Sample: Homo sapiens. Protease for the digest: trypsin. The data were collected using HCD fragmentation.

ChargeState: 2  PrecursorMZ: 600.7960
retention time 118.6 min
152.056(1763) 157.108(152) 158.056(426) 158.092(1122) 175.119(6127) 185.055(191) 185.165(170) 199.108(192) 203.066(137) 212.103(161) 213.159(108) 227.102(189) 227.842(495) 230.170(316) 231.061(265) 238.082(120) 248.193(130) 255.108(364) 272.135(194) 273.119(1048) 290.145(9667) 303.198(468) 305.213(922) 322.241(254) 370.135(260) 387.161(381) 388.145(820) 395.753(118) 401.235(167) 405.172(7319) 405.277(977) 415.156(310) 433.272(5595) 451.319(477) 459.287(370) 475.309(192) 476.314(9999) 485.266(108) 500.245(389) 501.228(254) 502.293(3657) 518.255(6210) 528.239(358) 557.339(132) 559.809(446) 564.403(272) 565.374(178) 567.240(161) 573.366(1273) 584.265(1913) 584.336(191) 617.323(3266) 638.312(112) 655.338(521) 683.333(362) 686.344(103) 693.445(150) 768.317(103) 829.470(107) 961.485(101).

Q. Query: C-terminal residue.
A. Arginine [R].

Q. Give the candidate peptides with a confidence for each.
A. [+304.2071]-QC[+47.9847]VIDDR - probable, 90%

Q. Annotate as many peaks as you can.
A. [(290.145, "y2"), (405.172, "y3"), (518.255, "y4"), (175.119, "y1"), (433.272, "b1"), (617.323, "y5"), (584.265, "b2"), (158.092, "y1-NH3"), (273.119, "y2-NH3"), (405.277, "a1"), (305.213, "cleaved tag"), (388.145, "y3-NH3"), (655.338, "a3"), (500.245, "y4-H2O"), (387.161, "y3-H2O"), (683.333, "b3"), (231.061, "int. DD"), (501.228, "y4-NH3"), (272.135, "y2-H2O"), (185.165, "int. VI-CO"), (567.240, "b2-NH3"), (157.108, "y1-H2O"), (203.066, "int. DD-CO"), (213.159, "int. VI"), (768.317, "y6")]

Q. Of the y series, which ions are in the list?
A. y1, y2, y3, y4, y5 and y6.

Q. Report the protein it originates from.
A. Ras-related protein R-Ras2 (RRAS2, P62070), residues 54 to 60.

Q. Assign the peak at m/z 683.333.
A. The peak at m/z 683.333 comes from b3, that is, the first 3 residues (QCV), charge 1+.